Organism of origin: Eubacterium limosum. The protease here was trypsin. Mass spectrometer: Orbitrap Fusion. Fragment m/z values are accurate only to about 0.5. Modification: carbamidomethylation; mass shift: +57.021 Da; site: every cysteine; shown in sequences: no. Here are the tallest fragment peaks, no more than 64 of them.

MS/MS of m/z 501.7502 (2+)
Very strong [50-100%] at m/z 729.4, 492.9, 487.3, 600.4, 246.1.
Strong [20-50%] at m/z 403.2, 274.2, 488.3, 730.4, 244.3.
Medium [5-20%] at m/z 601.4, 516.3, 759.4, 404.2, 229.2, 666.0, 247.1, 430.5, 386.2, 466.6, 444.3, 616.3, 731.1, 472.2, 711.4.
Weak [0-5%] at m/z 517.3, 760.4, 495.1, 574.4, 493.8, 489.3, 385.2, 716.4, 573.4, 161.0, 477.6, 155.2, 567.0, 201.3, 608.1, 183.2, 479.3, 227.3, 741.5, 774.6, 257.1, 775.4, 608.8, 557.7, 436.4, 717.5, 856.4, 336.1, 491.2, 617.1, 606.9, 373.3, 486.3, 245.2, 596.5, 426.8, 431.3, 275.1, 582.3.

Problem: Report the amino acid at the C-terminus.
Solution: Lysine (K)

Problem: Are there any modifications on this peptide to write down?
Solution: No, none to report.

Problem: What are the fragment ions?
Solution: {"y2 +PK": 244.3, "y3 +E": 373.3, "y4 +G": 430.5, "y5 +G": 487.3, "y6 +I": 600.4, "y7 +E": 729.4, "b2 +CL": 274.2, "b3 +E": 403.2, "b4 +I": 516.3, "b5 +G": 573.4, "b7 +GE": 759.4, "b8 +P": 856.4, "y6-18": 582.3, "y7-18": 711.4, "b3-18": 385.2, "b3-17": 386.2, "b7-18": 741.5, "a2": 246.1, "precursor-18^2": 492.9, "b3 iso1": 404.2, "y4 iso1": 431.3, "y5 iso1": 488.3, "b4 iso1": 517.3, "y6 iso1": 601.4, "y7 iso1": 730.4, "b7 iso1": 760.4}

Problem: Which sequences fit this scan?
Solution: CLEIGGEPK (0.99)